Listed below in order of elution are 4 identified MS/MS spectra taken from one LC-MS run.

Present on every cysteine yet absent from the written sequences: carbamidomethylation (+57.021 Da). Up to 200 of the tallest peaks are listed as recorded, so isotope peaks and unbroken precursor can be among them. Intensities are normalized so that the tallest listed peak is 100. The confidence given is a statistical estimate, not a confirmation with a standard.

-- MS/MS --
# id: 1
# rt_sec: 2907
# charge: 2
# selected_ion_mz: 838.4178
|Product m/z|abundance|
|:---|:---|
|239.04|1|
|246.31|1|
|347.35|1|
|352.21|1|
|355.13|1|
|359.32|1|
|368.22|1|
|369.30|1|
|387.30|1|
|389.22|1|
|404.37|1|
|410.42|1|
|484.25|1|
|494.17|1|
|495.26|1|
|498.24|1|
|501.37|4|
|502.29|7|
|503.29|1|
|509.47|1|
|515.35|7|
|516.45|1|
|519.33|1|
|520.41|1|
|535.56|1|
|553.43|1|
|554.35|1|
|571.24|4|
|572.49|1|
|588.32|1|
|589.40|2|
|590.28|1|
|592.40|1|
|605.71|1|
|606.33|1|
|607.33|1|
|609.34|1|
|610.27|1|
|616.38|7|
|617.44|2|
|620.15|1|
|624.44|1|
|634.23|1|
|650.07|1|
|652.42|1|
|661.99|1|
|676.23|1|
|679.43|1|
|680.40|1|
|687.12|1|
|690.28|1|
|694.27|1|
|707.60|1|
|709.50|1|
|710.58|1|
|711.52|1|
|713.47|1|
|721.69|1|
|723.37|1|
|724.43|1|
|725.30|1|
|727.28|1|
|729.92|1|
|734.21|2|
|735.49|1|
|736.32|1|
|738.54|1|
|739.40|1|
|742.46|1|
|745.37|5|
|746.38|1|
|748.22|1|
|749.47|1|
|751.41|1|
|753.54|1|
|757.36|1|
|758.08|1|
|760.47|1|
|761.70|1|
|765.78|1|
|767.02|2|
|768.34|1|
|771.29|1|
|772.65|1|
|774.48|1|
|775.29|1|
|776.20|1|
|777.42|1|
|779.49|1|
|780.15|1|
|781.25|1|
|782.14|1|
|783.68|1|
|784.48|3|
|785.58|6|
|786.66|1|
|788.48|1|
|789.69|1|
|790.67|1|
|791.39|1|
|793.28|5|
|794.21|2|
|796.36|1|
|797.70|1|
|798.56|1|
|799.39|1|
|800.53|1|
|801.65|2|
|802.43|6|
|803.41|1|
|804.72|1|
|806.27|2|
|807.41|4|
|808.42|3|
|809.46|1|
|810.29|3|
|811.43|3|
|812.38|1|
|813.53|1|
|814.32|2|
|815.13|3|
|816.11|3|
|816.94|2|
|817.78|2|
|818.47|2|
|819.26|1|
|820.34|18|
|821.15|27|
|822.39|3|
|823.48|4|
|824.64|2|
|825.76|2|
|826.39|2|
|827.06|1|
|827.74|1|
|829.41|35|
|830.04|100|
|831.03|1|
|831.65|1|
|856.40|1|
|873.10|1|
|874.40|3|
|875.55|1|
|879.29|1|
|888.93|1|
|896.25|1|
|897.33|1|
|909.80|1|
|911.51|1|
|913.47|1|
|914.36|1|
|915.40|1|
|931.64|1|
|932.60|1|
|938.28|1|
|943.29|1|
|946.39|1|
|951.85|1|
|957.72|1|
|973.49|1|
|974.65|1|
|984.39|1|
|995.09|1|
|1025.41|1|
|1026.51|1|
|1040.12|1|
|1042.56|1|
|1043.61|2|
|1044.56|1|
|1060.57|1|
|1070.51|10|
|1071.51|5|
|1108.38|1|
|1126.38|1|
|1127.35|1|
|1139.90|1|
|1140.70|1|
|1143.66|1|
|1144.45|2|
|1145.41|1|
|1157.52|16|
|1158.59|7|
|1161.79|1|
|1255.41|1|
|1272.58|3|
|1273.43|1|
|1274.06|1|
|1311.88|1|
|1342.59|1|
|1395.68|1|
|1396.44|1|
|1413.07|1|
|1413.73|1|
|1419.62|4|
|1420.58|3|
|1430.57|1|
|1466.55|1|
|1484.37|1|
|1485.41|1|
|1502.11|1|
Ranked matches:
1. QKFDSPVEETPATAR (prob. 0.99)
Fragment ions: b4-18 501.37, b4-17 502.29, b4-17 isotope 503.29, y5 515.35, y5 isotope 516.45, y6 616.38, y6 isotope 617.44, y7 745.37, y7 isotope 746.38, b7-18 784.48, b7 802.43, b7 isotope 803.41, precursor-18^2+ 829.41, y8 874.40, y8 isotope 875.55, y10 1070.51, y10 isotope 1071.51, b10-17 1144.45, b10-17 isotope 1145.41, y11 1157.52, y11 isotope 1158.59, y12 1272.58, y12 isotope 1273.43, y13 1419.62, y13 isotope 1420.58

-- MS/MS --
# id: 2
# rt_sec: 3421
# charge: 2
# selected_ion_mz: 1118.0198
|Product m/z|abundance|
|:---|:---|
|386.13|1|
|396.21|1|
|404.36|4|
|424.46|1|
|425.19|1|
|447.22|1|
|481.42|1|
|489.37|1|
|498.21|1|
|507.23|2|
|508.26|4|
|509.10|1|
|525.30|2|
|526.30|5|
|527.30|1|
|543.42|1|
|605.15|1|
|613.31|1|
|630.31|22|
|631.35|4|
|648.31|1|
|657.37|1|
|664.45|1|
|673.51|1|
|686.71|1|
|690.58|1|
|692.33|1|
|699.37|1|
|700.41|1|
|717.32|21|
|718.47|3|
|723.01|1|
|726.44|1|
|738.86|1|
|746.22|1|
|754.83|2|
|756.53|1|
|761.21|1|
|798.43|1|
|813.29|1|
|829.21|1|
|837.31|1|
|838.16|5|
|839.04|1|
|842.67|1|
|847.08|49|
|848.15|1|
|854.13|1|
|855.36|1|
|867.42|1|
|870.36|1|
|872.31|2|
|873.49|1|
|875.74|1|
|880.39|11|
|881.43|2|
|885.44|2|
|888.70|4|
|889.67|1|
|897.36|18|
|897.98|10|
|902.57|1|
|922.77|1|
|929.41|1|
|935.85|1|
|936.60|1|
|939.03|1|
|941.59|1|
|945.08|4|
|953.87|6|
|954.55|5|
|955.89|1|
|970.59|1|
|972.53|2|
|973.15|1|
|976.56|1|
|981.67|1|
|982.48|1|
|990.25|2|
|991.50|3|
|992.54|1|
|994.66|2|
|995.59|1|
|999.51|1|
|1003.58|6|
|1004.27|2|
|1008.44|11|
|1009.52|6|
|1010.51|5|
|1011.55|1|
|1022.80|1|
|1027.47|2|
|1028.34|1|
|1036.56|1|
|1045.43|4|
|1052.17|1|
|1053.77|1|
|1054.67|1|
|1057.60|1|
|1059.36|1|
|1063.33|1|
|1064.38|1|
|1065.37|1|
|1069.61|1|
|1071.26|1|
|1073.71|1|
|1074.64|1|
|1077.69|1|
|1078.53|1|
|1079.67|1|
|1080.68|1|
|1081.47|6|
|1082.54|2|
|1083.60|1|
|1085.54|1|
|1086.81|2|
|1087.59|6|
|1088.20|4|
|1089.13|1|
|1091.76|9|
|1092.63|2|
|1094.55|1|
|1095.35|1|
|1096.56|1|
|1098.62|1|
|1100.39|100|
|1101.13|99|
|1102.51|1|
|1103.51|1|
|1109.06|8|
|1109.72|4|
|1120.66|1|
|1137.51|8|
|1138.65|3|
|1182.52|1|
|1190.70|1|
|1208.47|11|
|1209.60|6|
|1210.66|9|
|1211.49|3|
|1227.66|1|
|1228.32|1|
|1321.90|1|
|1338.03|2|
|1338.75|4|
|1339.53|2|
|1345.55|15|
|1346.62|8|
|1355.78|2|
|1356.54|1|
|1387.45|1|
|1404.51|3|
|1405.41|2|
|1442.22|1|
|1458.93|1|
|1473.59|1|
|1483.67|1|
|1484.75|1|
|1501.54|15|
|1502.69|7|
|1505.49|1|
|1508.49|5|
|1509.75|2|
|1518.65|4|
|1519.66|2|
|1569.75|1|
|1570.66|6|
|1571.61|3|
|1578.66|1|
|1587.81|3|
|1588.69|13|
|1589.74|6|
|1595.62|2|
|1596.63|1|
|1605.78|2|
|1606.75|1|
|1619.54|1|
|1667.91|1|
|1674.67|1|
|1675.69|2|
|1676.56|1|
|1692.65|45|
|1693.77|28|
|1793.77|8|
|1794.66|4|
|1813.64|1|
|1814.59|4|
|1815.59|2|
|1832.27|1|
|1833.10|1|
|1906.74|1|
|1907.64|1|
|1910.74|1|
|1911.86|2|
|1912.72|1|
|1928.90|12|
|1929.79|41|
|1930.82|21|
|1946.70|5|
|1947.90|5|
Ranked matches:
1. QTVLTPSYHAEQYSPEDNR (prob. 0.99)
Fragment ions: b5-18 525.30, b5-17 526.30, b5-17 isotope 527.30, y5 630.31, y5 isotope 631.35, y6 717.32, y6 isotope 718.47, y14^2+ 847.08, b8-18 872.31, y7 880.39, y7 isotope 881.43, y15^2+ 897.36, y16^2+ 953.87, y8-17 991.50, y8-17 isotope 992.54, y17^2+ 1003.58, y8 1008.44, b10-17 1081.47, b10-17 isotope 1082.54, precursor-18^2+ 1109.06, y9 1137.51, y9 isotope 1138.65, y10 1208.47, b11-17 1210.66, b11-17 isotope 1211.49, b12-17 1338.75, y11 1345.55, y11 isotope 1346.62, b12 1355.78, b13 1518.65, b13 isotope 1519.66, b14-18 1587.81, b14-17 1588.69, b14-17 isotope 1589.74, y13 1595.62, y13 isotope 1596.63, b14 1605.78, b14 isotope 1606.75, y14 1692.65, y14 isotope 1693.77, y15 1793.77, y15 isotope 1794.66, b17-18 1928.90, b17-17 1929.79, b17-17 isotope 1930.82

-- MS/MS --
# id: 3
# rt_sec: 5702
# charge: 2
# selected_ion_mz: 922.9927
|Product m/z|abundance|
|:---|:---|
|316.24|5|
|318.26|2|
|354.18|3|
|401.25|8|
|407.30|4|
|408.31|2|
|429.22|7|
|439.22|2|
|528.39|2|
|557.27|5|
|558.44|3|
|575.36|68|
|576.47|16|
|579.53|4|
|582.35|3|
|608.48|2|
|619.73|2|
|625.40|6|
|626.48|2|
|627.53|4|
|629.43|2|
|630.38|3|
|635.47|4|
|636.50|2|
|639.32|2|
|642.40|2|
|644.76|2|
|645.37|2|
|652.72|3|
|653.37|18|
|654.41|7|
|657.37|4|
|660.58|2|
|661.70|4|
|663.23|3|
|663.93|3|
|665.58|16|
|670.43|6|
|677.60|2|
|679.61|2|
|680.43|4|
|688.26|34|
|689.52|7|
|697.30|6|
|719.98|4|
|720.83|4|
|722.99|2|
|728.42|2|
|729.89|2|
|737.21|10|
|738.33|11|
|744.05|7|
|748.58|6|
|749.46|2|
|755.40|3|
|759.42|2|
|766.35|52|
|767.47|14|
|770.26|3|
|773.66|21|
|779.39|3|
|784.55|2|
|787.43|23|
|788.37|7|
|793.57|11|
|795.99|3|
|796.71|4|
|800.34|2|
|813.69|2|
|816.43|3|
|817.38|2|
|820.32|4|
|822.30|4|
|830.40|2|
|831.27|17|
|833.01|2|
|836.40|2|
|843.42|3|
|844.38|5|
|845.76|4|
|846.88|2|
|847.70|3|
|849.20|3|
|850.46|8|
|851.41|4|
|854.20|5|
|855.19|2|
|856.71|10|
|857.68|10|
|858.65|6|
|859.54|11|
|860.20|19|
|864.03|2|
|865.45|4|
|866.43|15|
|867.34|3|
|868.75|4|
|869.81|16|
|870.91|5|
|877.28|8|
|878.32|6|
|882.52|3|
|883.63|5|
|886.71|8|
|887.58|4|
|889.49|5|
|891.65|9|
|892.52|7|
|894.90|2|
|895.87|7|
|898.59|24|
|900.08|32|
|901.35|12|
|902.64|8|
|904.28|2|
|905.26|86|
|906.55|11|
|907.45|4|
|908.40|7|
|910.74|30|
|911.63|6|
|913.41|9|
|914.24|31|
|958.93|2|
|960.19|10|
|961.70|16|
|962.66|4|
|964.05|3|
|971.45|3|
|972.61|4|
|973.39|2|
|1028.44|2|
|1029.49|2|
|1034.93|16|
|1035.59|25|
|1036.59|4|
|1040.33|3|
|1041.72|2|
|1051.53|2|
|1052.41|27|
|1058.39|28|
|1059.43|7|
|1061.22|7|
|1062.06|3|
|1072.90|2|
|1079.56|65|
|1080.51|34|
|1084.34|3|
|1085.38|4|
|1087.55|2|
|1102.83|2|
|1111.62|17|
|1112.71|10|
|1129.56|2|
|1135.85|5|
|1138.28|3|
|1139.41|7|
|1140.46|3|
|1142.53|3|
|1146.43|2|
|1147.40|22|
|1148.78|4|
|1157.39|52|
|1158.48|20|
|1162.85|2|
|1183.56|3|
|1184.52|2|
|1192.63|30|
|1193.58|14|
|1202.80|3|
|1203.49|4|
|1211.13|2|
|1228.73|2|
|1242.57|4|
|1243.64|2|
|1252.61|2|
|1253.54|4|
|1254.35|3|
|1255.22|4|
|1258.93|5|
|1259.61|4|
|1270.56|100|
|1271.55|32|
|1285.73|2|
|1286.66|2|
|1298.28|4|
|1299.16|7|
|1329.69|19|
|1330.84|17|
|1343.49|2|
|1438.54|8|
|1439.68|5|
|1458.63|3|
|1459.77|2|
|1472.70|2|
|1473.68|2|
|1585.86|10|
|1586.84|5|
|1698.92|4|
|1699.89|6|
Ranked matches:
1. LADSEHLYEVLPAFIK (prob. 0.99)
Fragment ions: y3 407.30, y5-18 557.27, y5-18 isotope 558.44, y5 575.36, y5 isotope 576.47, b6 653.37, b6 isotope 654.41, y11^2+ 665.58, y6 688.26, a7 738.33, b7 766.35, b7 isotope 767.47, y13^2+ 773.66, y7 787.43, y7 isotope 788.37, b14^2+ 793.57, y15^2+ 866.43, a8 901.35, precursor-18^2+ 914.24, b9 1058.39, b9 isotope 1059.43, y9 1079.56, y9 isotope 1080.51, b10 1157.39, b10 isotope 1158.48, y10 1192.63, y10 isotope 1193.58, b11-18 1252.61, b11 1270.56, b11 isotope 1271.55, y11 1329.69, y11 isotope 1330.84, b14 1585.86, b14 isotope 1586.84

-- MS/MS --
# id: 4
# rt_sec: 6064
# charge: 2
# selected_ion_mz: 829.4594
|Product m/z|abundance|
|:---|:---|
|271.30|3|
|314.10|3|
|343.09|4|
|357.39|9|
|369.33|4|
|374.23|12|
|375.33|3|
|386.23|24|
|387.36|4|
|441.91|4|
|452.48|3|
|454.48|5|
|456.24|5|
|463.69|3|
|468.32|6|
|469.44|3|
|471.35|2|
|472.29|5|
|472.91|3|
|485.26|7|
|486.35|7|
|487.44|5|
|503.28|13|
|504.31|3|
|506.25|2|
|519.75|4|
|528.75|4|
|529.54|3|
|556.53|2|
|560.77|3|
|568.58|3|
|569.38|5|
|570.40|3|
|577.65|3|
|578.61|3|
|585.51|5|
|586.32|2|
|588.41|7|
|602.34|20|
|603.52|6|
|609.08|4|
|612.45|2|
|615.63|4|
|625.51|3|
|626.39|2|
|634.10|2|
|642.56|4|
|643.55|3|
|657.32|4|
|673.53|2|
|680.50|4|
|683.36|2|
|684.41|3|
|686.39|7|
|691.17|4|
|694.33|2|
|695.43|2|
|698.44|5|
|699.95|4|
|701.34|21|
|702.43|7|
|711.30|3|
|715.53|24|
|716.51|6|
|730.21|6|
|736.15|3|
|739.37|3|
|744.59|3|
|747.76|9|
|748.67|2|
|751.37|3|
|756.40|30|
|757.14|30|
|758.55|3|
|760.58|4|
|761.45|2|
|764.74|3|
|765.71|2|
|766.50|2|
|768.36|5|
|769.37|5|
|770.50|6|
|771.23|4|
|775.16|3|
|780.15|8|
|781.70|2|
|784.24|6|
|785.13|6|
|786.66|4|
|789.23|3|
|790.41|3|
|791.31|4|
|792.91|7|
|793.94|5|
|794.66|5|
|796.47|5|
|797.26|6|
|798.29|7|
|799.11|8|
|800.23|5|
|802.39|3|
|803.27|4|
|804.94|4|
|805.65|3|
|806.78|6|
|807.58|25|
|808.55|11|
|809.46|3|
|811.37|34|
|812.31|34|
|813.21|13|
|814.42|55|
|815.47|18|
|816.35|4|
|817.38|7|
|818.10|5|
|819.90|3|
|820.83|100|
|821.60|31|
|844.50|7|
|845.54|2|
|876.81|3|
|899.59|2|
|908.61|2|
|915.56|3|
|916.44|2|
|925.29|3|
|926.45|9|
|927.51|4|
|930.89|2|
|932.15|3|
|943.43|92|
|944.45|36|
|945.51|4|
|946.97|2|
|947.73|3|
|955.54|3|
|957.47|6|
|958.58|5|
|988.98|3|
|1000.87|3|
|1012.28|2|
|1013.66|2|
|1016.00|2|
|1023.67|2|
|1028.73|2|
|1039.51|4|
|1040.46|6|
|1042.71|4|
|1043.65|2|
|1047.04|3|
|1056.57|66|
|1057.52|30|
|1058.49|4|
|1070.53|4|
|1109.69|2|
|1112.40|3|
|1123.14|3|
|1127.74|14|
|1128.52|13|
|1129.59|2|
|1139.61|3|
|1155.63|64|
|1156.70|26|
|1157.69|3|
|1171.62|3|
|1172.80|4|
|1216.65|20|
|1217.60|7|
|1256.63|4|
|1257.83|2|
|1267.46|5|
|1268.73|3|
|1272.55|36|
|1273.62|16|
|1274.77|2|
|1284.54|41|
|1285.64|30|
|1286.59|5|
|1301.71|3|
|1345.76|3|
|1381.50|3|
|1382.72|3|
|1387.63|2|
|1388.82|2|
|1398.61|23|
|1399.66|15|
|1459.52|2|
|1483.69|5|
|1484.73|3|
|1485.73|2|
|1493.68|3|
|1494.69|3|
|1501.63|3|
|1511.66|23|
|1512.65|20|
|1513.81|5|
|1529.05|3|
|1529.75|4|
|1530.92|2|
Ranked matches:
1. RNDTTLLEIVENLK (prob. 0.99)
Fragment ions: y3 374.23, y3 isotope 375.33, b3 386.23, b3 isotope 387.36, y4-18 485.26, y4 503.28, y4 isotope 504.31, y5 602.34, y5 isotope 603.52, b6-18 683.36, b6-17 684.41, b6 701.34, b6 isotope 702.43, y6 715.53, y6 isotope 716.51, b13^2+ 756.40, b7 814.42, b7 isotope 815.47, precursor-18^2+ 820.83, y7 844.50, y7 isotope 845.54, b8-17 926.45, b8-17 isotope 927.51, b8 943.43, b8 isotope 944.45, b9-17 1039.51, b9 1056.57, b9 isotope 1057.52, b10 1155.63, b10 isotope 1156.70, y11 1272.55, y11 isotope 1273.62, b11 1284.54, b11 isotope 1285.64, b12 1398.61, b12 isotope 1399.66, b13 1511.66, b13 isotope 1512.65

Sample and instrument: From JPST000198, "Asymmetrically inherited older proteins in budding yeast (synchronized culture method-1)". The biological material was derived from Saccharomyces cerevisiae. Conditions of this sample: material: daughter cells; treatment: alpha-factor synchronization; time: one cell cycle after G1 release; fraction: fraction 5. The protein sample was treated with trypsin for digestion. Recorded on LTQ Orbitrap. The fragment scans are low resolution (about ±0.5 m/z).